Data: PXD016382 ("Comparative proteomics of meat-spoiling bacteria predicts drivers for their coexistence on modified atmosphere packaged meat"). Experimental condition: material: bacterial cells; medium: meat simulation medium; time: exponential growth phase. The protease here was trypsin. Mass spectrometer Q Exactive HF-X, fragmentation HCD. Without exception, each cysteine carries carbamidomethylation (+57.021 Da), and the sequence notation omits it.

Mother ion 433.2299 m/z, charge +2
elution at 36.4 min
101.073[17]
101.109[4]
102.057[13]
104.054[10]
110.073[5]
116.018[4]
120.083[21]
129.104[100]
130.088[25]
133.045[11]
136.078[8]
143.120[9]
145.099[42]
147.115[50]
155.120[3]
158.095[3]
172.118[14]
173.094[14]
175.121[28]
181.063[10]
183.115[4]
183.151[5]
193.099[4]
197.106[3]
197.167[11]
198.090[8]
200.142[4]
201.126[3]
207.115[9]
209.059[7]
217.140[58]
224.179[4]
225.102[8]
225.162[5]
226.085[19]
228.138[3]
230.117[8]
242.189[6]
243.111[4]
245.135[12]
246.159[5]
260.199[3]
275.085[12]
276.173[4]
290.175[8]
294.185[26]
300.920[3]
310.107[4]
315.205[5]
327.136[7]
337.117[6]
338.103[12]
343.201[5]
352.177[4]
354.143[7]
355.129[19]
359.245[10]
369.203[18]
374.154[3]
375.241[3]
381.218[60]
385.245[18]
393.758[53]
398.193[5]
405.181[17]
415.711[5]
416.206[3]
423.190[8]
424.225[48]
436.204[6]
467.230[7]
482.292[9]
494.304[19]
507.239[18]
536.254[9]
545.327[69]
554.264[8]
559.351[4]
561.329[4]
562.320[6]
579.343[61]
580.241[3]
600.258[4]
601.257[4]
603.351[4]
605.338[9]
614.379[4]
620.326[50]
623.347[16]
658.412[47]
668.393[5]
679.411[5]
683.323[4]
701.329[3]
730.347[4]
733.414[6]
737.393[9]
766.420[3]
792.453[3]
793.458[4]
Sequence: QNELSFK
Match confidence: confident
Modifications: none; Precursor error: +12.8 ppm; Explained intensity: 38%; Cleavages seen: 6 of 6; From protein: Sucrose-6-phosphate hydrolase (CKN69_04530, A0A5F0MG11); Residues whose order the peaks leave open: none
Fragment ions: 101.073 -> a1; 101.109 -> K immonium; 102.057 -> E immonium; 120.083 -> F immonium; 129.104 -> y1-H2O; 130.088 -> y1-NH3; 147.115 -> y1; 225.102 -> b2-H2O; 226.085 -> b2-NH3; 243.111 -> b2; 276.173 -> y2-H2O; 294.185 -> y2; 354.143 -> b3-H2O; 355.129 -> b3-NH3; 369.203 -> y6++; 381.218 -> y3; 424.225 -> p-H2O++; 467.230 -> b4-H2O; 494.304 -> y4; 554.264 -> b5-H2O; 605.338 -> y5-H2O; 623.347 -> y5; 701.329 -> b6-H2O; 737.393 -> y6
Looks chimeric with: TAGLCNVPIGHR (3+, m/z 432.23): 173.094 -> b2; 175.121 -> y1; 230.117 -> b3; 343.201 -> b4; 482.292 -> y4; 579.343 -> y5; 792.453 -> y7